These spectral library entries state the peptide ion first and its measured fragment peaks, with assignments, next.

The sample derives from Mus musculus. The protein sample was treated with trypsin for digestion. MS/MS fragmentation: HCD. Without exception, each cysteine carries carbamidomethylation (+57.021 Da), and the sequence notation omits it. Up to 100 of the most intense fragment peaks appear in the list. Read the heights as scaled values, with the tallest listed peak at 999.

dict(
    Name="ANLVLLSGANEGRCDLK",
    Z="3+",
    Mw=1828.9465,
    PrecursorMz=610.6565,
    ms2={
    101.071: 38,
    101.108: (23, "imm K"),
    102.055: (44, "imm E"),
    104.053: 23,
    110.072: 74,
    115.087: 25,
    120.081: 178,
    129.102: (402, "y1-H2O"),
    130.086: (196, "y1-NH3"),
    136.076: 110,
    141.066: 159,
    143.118: 28,
    145.061: (45, "int(SG)"),
    147.113: (346, "y1"),
    152.034: 28,
    157.097: 22,
    158.093: (49, "a2"),
    159.113: 21,
    169.061: (227, "b2-NH3"),
    171.077: 26,
    173.129: (39, "int(LS-CO)"),
    183.113: (39, "int(LS-H2O)"),
    185.092: 26,
    185.165: (235, "int(LV-CO)"),
    186.087: (999, "b2"),
    187.108: 22,
    199.181: (326, "int(LL-CO)"),
    200.139: (51, "int(NL-CO)"),
    201.123: (55, "int(LS)"),
    213.160: (270, "int(LV)"),
    216.098: (40, "int(SGA)"),
    226.155: 31,
    227.176: (125, "int(LL)"),
    228.135: (48, "int(NL)"),
    229.118: (20, "int(DL)"),
    239.095: 24,
    240.135: (80, "int(LSG-H2O)"),
    242.186: (66, "y2-H2O"),
    244.166: 122,
    253.166: 25,
    254.150: 170,
    258.145: (77, "int(LSG)"),
    260.197: (375, "y2"),
    271.176: (75, "a3"),
    276.156: 31,
    281.161: (24, "b3-H2O"),
    281.223: 22,
    282.145: (36, "b3-NH3"),
    282.181: 30,
    299.171: (394, "b3"),
    314.208: (24, "int(LLS)"),
    326.244: (55, "int(LVL)"),
    327.202: (36, "int(NLV)"),
    331.198: 27,
    335.209: 20,
    347.192: 32,
    353.218: 187,
    355.069: 60,
    370.244: (27, "a4"),
    381.213: (32, "b4-NH3"),
    398.240: (43, "b4"),
    410.239: 38,
    428.250: 62,
    466.303: 23,
    478.232: 30,
    489.189: (35, "int(GRCD)"),
    496.235: (31, "y8++"),
    528.278: 28,
    560.265: (58, "y10++"),
    584.277: 41,
    603.780: (182, "y11++"),
    636.841: 29,
    637.337: 64,
    660.322: (144, "y12++"),
    672.311: 30,
    686.310: 28,
    713.419: 21,
    716.864: (143, "y13++"),
    732.271: 27,
    748.378: (106, "y6"),
    766.398: (56, "y14++"),
    781.397: 24,
    800.372: 36,
    860.333: 67,
    877.420: (51, "y7"),
    947.364: 156,
    991.463: (77, "y8"),
    1011.421: 21,
    1012.422: 21,
    1060.447: 103,
    1062.500: (25, "y9"),
    1078.458: 33,
    1119.522: (84, "y10"),
    1124.501: 21,
    1173.535: 77,
    1188.537: (20, "y11-H2O"),
    1189.534: (34, "y11-NH3"),
    1206.555: (160, "y11"),
    1272.593: 26,
    1319.640: (48, "y12")
}
)
How sure: near certain

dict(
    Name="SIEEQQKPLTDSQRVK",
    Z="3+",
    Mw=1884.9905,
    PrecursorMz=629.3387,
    ms2={
    101.071: (108, "imm Q"),
    102.055: (32, "imm E"),
    105.066: 36,
    110.072: 11,
    128.107: 54,
    129.066: 37,
    129.102: (244, "y1-H2O"),
    130.087: (27, "y1-NH3"),
    136.076: 13,
    146.092: 29,
    147.076: 21,
    147.113: (50, "y1"),
    155.118: 13,
    173.129: (999, "a2"),
    183.149: (35, "int(PL-CO)"),
    195.077: 12,
    201.124: (147, "b2"),
    211.144: (22, "int(PL)"),
    212.103: 19,
    213.087: 20,
    215.139: (17, "int(LT)"),
    216.098: (30, "int(SQ)"),
    218.150: 13,
    226.119: 13,
    231.098: (20, "int(EE-CO)"),
    239.114: 32,
    239.150: 90,
    240.098: (89, "int(EQ-H2O)"),
    240.134: 95,
    241.082: (65, "int(EE-H2O)"),
    243.134: (13, "int(IE)"),
    257.124: (45, "int(QQ)"),
    257.161: (32, "y4-NH3++"),
    258.108: (28, "int(EQ)"),
    259.092: (25, "int(EE)"),
    282.145: 11,
    305.181: 20,
    309.190: (13, "y5++"),
    330.166: (17, "b3"),
    341.146: 13,
    351.131: 20,
    351.165: 21,
    367.208: 28,
    368.156: (19, "int(EQQ-H2O)"),
    368.193: 11,
    369.140: (84, "int(EEQ-H2O)"),
    371.191: 22,
    386.167: (26, "int(EQQ)"),
    387.150: (28, "int(EEQ)"),
    402.234: 23,
    402.282: (11, "y3"),
    471.749: 17,
    481.277: 19,
    499.287: 165,
    515.209: (11, "int(EEQQ)"),
    522.297: (34, "y9++"),
    556.346: 12,
    586.343: (26, "y10++"),
    600.347: (17, "y5-NH3"),
    613.373: 13,
    617.373: (119, "y5"),
    641.862: (18, "y11-NH3++"),
    705.397: (11, "y12-H2O++"),
    705.897: 24,
    713.418: 12,
    714.418: 20,
    732.400: (52, "y6"),
    769.919: (15, "y13-H2O++"),
    778.922: (16, "y13++"),
    798.410: 15,
    816.427: (13, "y7-NH3"),
    833.447: (77, "y7"),
    842.478: 14,
    843.441: (29, "y14++"),
    843.947: (35, "y14++ iso1"),
    915.488: 36,
    942.490: 16,
    946.531: (25, "y8"),
    966.606: 11,
    1025.570: (25, "y9-H2O"),
    1026.568: (29, "y9-H2O iso1"),
    1043.585: (243, "y9"),
    1171.674: (19, "y10"),
    1172.680: (24, "y10 iso1")
}
)
How sure: near certain

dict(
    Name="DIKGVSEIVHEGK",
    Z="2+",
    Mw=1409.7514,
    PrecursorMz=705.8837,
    ms2={
    101.071: 10,
    101.108: (14, "imm K"),
    102.056: (27, "imm E"),
    110.072: (174, "imm H"),
    115.087: 31,
    120.081: 38,
    129.103: (999, "y1-H2O"),
    130.087: (64, "y1-NH3"),
    136.076: 58,
    141.102: 49,
    143.118: 15,
    147.113: (89, "y1"),
    155.082: 10,
    156.102: 14,
    157.098: (15, "int(GV)"),
    159.092: 14,
    169.098: 12,
    183.114: 13,
    185.092: 14,
    186.124: (34, "y2-H2O"),
    201.124: (274, "a2"),
    204.134: (92, "y2"),
    212.103: 15,
    217.083: (13, "int(SE)"),
    226.119: (29, "int(GVS-H2O)"),
    229.119: (34, "b2"),
    237.135: (29, "int(VH)"),
    239.114: (16, "int(HE-CO)"),
    242.186: (37, "int(IK)"),
    244.130: (24, "int(GVS)"),
    244.166: 41,
    245.129: 10,
    249.098: (15, "int(HE-H2O)"),
    257.198: 12,
    261.157: 10,
    267.109: (115, "int(HE)"),
    267.181: 12,
    280.166: 16,
    285.193: (25, "int(KGV)"),
    306.120: 12,
    309.193: 12,
    315.166: (110, "y3-H2O"),
    330.166: (39, "int(SEI)"),
    333.177: (89, "y3"),
    339.204: (15, "b3-H2O"),
    342.142: 30,
    348.188: 33,
    355.162: 24,
    357.214: (12, "b3"),
    366.177: (29, "int(VHE)"),
    373.171: (30, "int(GVSE)"),
    396.224: (28, "b4-H2O"),
    397.204: 10,
    414.235: (80, "b4"),
    441.582: 16,
    446.249: 10,
    452.226: (29, "y4-H2O"),
    470.236: (192, "y4"),
    485.308: (13, "a5"),
    486.256: 27,
    513.304: (16, "b5"),
    518.775: (15, "y10-H2O++"),
    527.780: (30, "y10++"),
    558.368: 11,
    566.293: 32,
    569.304: (85, "y5"),
    582.823: (37, "y11-H2O++"),
    591.827: (89, "y11++"),
    614.351: 29,
    645.358: 80,
    682.388: (38, "y6"),
    695.335: 40,
    713.424: 51,
    722.383: 44,
    727.370: 12,
    752.358: 14,
    760.346: 14,
    811.430: (15, "y7"),
    850.478: 14,
    851.424: 72,
    898.465: (137, "y8"),
    908.445: 13,
    926.452: 15,
    941.529: (11, "b9"),
    951.509: 10,
    971.442: 30,
    979.516: (14, "y9-H2O"),
    997.530: (41, "y9"),
    1036.538: (15, "y10-H2O"),
    1054.554: (180, "y10"),
    1182.642: (35, "y11")
}
)
How sure: near certain

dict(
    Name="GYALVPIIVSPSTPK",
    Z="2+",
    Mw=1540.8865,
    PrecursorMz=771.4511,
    ms2={
    115.399: 13,
    115.402: 14,
    119.912: 13,
    120.081: 57,
    129.103: (79, "y1-H2O"),
    130.087: (20, "y1-NH3"),
    134.179: 26,
    136.076: (197, "imm Y"),
    141.982: 12,
    147.113: (28, "y1"),
    150.685: 13,
    153.299: 16,
    157.134: (72, "int(AL-CO)"),
    164.878: 30,
    164.885: 29,
    167.082: (17, "int(SP-H2O)"),
    169.097: 23,
    183.149: (201, "int(PI-CO)"),
    185.092: (14, "int(SP)"),
    185.129: (51, "int(AL)"),
    185.165: (21, "int(LV-CO)"),
    187.144: 19,
    193.097: (178, "a2"),
    197.128: (17, "int(VP)"),
    200.104: 18,
    211.144: (248, "int(PI)"),
    213.160: (21, "int(LV)"),
    221.092: (476, "b2"),
    221.844: 18,
    225.160: 58,
    226.155: (47, "y2-H2O"),
    235.108: (19, "int(YA)"),
    244.166: (187, "y2"),
    247.108: 62,
    247.145: 27,
    261.160: 15,
    268.130: 29,
    270.180: 16,
    275.139: 25,
    275.175: 23,
    292.129: (999, "b3"),
    300.191: (49, "int(IVS)"),
    303.171: 75,
    313.225: 20,
    320.160: 81,
    324.228: (147, "int(PII)"),
    327.165: 15,
    336.550: 14,
    337.151: 23,
    341.218: 17,
    345.213: (18, "y3"),
    346.176: 97,
    355.161: 15,
    360.192: 56,
    363.203: 71,
    373.171: (18, "int(SPST)"),
    377.218: (99, "a4"),
    379.198: 18,
    388.222: 27,
    391.197: 87,
    402.239: 22,
    405.213: (215, "b4"),
    411.261: 24,
    421.348: 13,
    423.297: (73, "int(LVPI)"),
    459.260: 76,
    476.287: (57, "a5"),
    491.963: 14,
    504.282: (26, "b5"),
    510.329: (68, "int(PIIVS)"),
    529.299: (255, "y5"),
    607.380: (16, "int(PIIVSP)"),
    616.332: (141, "y6"),
    697.938: 19,
    706.550: 17,
    715.398: (103, "y7"),
    740.999: 18,
    753.088: 16,
    777.448: 52,
    828.482: (68, "y8"),
    908.336: 14,
    909.221: 16,
    924.416: 16,
    947.013: 16,
    956.115: 15,
    1038.516: 23,
    1038.619: (447, "y10"),
    1466.048: 16,
    1520.379: 17
}
)
How sure: near certain

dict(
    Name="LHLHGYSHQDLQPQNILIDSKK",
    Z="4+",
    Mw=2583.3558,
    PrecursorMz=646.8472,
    ms2={
    101.071: (165, "imm Q"),
    102.055: 63,
    104.053: 121,
    110.072: (999, "imm H"),
    113.071: 46,
    115.087: 211,
    120.081: 400,
    129.066: 107,
    129.102: (842, "y1-H2O"),
    130.065: 45,
    130.086: (218, "y1-NH3"),
    136.076: (319, "imm Y"),
    141.066: 80,
    143.118: 76,
    147.113: (320, "y1"),
    155.118: 48,
    156.077: 63,
    159.092: 81,
    166.061: 113,
    167.082: 60,
    167.093: (61, "int(HG-CO)"),
    169.061: 29,
    169.134: 61,
    173.129: 48,
    183.150: 94,
    185.093: 61,
    195.088: (47, "int(HG)"),
    196.145: 266,
    197.128: 269,
    198.124: (84, "int(QP-CO)"),
    199.180: (92, "int(IL-CO)"),
    200.140: (81, "int(NI-CO)"),
    201.124: 53,
    209.092: 55,
    213.087: 189,
    214.155: (323, "int(LQ-CO)"),
    216.134: (163, "int(SK)"),
    217.135: 89,
    223.155: (137, "a2"),
    224.139: 77,
    226.118: (294, "int(QP)"),
    227.176: (59, "int(IL)"),
    228.135: (53, "int(NI)"),
    230.096: 68,
    234.123: 95,
    242.150: (56, "int(LQ)"),
    243.109: (55, "int(QN)"),
    251.150: (484, "b2"),
    258.090: 112,
    260.197: 55,
    266.161: 78,
    275.208: (59, "y2"),
    284.123: 93,
    284.172: 70,
    288.672: 47,
    296.107: 47,
    313.151: 54,
    323.133: 92,
    340.162: (256, "int(PQN)"),
    342.129: 49,
    345.213: (48, "y3-NH3"),
    359.212: 85,
    362.240: (119, "y3"),
    364.234: (164, "b3"),
    365.194: 47,
    396.857: (75, "b10+++"),
    421.153: 85,
    471.271: 67,
    477.266: (177, "y4"),
    501.293: (48, "b4"),
    505.264: 58,
    521.307: 48,
    537.267: (77, "b9++"),
    572.790: 166,
    578.339: (61, "y10++"),
    587.350: 45,
    590.351: (209, "y5"),
    594.781: (373, "b10++"),
    637.326: 89,
    649.266: 50,
    651.323: (217, "b11++"),
    659.836: 129,
    688.264: 36,
    701.353: 60,
    703.434: (323, "y6"),
    706.838: (83, "b12-NH3++"),
    714.320: 50,
    715.352: (346, "b12++"),
    721.379: (50, "b6"),
    794.364: 49,
    811.371: 96,
    816.513: (77, "y7"),
    861.457: 63,
    930.563: (110, "y8"),
    932.491: (55, "y16++"),
    933.493: 60,
    938.410: 55,
    1047.520: 125,
    1261.641: 49,
    1429.688: (80, "b12")
}
)
How sure: near certain